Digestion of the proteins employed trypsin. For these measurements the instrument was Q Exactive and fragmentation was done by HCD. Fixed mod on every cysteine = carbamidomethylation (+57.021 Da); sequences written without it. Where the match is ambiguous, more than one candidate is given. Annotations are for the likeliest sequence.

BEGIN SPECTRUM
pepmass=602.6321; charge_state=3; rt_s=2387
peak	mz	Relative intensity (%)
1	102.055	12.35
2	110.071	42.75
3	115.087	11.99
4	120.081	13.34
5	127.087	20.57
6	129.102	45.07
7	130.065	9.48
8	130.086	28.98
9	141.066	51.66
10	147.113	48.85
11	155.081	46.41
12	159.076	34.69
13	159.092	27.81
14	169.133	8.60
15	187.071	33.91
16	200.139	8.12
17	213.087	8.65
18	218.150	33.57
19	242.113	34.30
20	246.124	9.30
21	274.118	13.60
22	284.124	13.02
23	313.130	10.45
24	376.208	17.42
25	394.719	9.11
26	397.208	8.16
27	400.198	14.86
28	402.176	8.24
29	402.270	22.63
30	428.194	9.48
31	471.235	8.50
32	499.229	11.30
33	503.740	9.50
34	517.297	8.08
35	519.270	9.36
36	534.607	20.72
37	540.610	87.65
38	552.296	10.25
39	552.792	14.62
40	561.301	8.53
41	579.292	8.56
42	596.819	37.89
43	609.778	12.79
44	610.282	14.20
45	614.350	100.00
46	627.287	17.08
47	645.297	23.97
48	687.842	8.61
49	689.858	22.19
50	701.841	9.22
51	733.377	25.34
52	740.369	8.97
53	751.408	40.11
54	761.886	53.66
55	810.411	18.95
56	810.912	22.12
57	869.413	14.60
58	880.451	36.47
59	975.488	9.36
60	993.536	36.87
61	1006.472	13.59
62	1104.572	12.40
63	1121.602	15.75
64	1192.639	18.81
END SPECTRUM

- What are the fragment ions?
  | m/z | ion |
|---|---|
| 614.350 | y(6) |
| 540.610 | y(15)^3 |
| 761.886 | y(14)^2 |
| 147.113 | y(1) |
| 155.081 | int PG |
| 129.102 | y(1)-H2O |
| 110.071 | imm. H |
| 751.408 | y(7) |
| 596.819 | y(11)^2 |
| 993.536 | y(9) |
| 880.451 | y(8) |
| 159.076 | a(2) |
| 242.113 | int PGS |
| 187.071 | b(2) |
| 218.150 | y(2) |
| 130.086 | y(1)-NH3 |
| 159.092 | imm. W |
| 733.377 | y(13)^2 |
| 645.297 | b(12)^2 |
| 402.270 | y(4) |
| 689.858 | y(12)^2 |
| 810.912 | y(15)^2 13C |
| 127.087 | int PG-CO |
| 810.411 | y(15)^2 |
| 1192.639 | y(11) |
| 376.208 | y(7)^2 |
| 627.287 | int PGSWAQ |
| 1121.602 | y(10) |
| 552.792 | y(10)-NH3^2 |
| 274.118 | int SW |
| 284.124 | b(3) |
| 1104.572 | y(10)-NH3 |
| 102.055 | imm. E |
| 499.229 | int PGSWA |
| 552.296 | y(10)-H2O^2 |
| 428.194 | int PGSW |
| 246.124 | int SW-CO |
| 213.087 | int DP |
| 561.301 | y(10)^2 |
| 402.176 | int GSWA |
| 397.208 | int PDAL |
| 200.139 | y(2)-H2O |
| 517.297 | y(5) |

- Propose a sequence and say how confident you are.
  ADPGSWAQLEHPDALAK
How sure: firm, 99%
Also possible: none